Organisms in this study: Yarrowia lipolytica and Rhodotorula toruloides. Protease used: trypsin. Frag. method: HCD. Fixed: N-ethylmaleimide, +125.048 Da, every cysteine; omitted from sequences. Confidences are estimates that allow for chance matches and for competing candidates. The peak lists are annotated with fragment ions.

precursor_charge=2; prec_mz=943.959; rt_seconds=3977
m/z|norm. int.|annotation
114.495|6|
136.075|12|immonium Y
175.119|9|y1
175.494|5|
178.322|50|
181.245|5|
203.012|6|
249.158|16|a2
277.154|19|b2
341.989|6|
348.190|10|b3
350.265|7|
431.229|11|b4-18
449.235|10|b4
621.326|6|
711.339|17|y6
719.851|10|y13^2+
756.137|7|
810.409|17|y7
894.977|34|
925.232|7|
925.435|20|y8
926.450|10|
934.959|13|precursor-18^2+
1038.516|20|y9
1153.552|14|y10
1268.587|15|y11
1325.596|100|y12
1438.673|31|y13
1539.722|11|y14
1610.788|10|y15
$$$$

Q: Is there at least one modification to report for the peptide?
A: No, none to report.

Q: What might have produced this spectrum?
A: LYATLGDDLDVNSTAYR
Confidence: secure, 99%
Alternatives: n/a

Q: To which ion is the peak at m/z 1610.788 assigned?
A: The peak at m/z 1610.788 belongs to y15, i.e. the last 15 residues (ATLGDDLDVNSTAYR), charge 1+.